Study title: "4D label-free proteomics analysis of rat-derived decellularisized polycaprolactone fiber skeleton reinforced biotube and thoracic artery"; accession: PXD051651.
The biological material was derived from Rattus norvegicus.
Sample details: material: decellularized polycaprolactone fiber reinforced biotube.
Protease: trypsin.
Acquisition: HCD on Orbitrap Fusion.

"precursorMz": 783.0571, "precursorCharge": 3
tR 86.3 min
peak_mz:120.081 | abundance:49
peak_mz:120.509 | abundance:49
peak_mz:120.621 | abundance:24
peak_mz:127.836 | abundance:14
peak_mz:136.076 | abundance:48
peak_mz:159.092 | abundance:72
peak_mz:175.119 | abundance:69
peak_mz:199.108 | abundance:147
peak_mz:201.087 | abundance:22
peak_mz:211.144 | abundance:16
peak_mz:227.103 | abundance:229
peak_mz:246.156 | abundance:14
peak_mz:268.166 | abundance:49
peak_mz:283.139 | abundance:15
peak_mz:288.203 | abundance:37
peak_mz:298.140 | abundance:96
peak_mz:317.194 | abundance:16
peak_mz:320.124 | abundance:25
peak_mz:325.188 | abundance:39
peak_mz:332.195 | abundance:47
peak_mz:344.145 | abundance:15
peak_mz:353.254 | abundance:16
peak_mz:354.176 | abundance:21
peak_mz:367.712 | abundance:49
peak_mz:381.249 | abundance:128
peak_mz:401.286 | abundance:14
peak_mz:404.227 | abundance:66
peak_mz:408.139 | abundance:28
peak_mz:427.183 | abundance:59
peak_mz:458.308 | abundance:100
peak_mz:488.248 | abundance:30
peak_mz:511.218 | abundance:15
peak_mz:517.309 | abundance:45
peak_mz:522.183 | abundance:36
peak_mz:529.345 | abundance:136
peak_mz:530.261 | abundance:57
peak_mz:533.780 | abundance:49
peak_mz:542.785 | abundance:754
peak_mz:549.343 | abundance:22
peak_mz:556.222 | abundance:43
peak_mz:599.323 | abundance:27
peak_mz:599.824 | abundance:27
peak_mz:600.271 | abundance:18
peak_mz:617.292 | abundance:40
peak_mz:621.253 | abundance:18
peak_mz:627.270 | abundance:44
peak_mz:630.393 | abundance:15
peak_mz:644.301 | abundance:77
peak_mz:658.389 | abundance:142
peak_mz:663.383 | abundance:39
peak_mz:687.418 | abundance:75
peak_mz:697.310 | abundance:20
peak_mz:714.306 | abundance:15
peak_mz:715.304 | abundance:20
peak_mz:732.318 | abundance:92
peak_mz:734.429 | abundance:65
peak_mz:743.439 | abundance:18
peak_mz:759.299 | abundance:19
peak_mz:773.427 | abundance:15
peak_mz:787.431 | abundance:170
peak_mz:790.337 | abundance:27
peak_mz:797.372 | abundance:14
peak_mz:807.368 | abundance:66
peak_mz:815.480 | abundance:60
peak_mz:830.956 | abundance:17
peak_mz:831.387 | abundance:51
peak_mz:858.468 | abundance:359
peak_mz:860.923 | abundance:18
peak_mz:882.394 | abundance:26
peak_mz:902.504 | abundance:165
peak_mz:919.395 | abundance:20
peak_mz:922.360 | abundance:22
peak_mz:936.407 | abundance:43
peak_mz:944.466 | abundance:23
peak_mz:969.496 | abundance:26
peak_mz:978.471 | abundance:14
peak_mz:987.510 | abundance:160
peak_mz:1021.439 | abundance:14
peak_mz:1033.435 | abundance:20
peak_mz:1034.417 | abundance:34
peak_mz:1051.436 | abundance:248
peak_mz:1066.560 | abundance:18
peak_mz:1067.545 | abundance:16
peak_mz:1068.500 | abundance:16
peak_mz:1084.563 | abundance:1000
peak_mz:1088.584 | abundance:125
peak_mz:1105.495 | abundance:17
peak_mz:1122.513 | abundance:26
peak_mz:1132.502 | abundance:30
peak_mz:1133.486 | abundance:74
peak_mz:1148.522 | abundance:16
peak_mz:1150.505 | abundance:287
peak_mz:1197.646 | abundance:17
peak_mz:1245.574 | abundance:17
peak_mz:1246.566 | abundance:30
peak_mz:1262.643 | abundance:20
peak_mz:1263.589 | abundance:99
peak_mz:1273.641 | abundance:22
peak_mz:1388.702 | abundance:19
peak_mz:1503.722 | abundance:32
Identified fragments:
175.119 → y1
288.203 → y2
401.286 → y3
458.308 → y4
529.345 → y5
658.389 → y6
787.431 → y7
858.468 → y8
987.510 → y9
1084.563 → y10
542.785 → y10^2
1197.646 → y11
599.323 → y11^2
320.124 → b3
530.261 → b5
644.301 → b6
807.368 → b7
936.407 → b8
1051.436 → b9
1150.505 → b10
1263.589 → b11
969.496 → y9-H2O
1066.560 → y10-H2O
1067.545 → y10-NH3
533.780 → y10-H2O^2
790.337 → b7-NH3
1033.435 → b9-H2O
1034.417 → b9-NH3
1132.502 → b10-H2O
1133.486 → b10-NH3
1245.574 → b11-H2O
1246.566 → b11-NH3
1122.513 → a10
199.108 → internal PE-CO
201.087 → internal EA
211.144 → internal PL
227.103 → internal PE
298.140 → internal PEA
325.188 → internal PLN
344.145 → internal EDV
408.139 → internal YED
427.183 → internal PEAE
488.248 → internal PLNY
522.183 → internal NYED
556.222 → internal PEAEE
617.292 → internal PLNYE
732.318 → internal PLNYED
120.081 → F immonium
136.076 → Y immonium
599.824 → y11^2+i
Top hit: FGDPLNYEDVIPEAEEAGIIR
Conf.: good, 90%
Elemental formula: C105H159N25O36
Backbone bonds with an ion: 17 of 20
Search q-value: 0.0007
Observed mass: 2346.149 Da